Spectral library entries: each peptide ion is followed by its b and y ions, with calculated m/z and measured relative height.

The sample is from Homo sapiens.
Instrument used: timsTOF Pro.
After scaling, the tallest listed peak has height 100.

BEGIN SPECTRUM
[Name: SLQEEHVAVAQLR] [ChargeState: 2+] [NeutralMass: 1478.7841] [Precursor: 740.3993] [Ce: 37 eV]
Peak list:
201.123  87.6 = b2
329.182  60.2 = b3
416.262  26.3 = y3
458.225  48.4 = b4
487.299  70.4 = y4
586.367  84.4 = y5
587.267  40.3 = b5
657.404  74.7 = y6
724.326  100.0 = b6
756.473  48.9 = y7
823.394  85.5 = b7
893.532  22.0 = y8
894.432  34.4 = b8
993.500  36.5 = b9
1022.574  68.8 = y9
1064.537  17.2 = b10
1151.617  61.3 = y10
1279.675  19.4 = y11
END SPECTRUM

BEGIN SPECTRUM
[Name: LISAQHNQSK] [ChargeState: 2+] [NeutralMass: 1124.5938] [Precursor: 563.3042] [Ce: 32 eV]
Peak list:
476.246  45.1 = y4
613.305  47.5 = y5
650.362  40.5 = b6
741.364  33.9 = y6
812.401  39.7 = y7
892.464  51.0 = b8
899.433  100.0 = y8
END SPECTRUM

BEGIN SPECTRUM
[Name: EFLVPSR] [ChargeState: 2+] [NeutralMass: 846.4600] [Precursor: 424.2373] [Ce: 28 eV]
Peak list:
277.118  100.0 = b2
359.204  98.1 = y3
458.272  56.2 = y4
489.271  30.5 = b4
571.356  85.7 = y5
718.425  44.8 = y6
END SPECTRUM

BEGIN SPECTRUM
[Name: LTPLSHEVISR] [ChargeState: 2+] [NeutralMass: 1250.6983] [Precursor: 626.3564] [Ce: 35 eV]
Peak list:
215.139  93.1 = b2
375.235  100.0 = y3
474.303  48.1 = y4
512.308  53.4 = b5
603.346  66.4 = y5
740.405  90.1 = y6
827.437  83.2 = y7
940.521  74.0 = y8
1037.574  66.4 = y9
END SPECTRUM

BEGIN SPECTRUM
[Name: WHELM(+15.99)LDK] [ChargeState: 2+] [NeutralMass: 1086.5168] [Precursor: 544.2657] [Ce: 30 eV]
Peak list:
375.224  94.7 = y3
453.188  63.6 = b3
522.259  7.6 = y4
635.343  38.6 = y5
713.308  68.2 = b5
764.386  100.0 = y6
901.445  47.7 = y7
END SPECTRUM

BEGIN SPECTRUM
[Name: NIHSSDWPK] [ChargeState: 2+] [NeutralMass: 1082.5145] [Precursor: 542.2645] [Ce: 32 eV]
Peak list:
365.193  48.2 = b3
430.245  78.3 = y3
632.304  36.4 = y5
654.284  60.8 = b6
719.336  31.5 = y6
840.363  57.3 = b7
856.395  100.0 = y7
END SPECTRUM

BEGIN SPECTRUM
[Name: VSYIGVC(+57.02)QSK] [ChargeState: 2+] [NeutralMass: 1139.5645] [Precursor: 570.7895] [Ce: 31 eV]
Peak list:
350.171  36.7 = b3
522.234  32.3 = y4
621.302  17.3 = y5
678.324  100.0 = y6
791.408  47.6 = y7
954.471  42.5 = y8
1041.503  17.0 = y9
END SPECTRUM

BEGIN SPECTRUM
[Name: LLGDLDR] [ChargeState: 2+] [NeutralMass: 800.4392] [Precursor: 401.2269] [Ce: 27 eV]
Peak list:
290.146  59.5 = y2
403.230  92.4 = y3
518.257  39.2 = y4
575.278  100.0 = y5
688.362  55.7 = y6
END SPECTRUM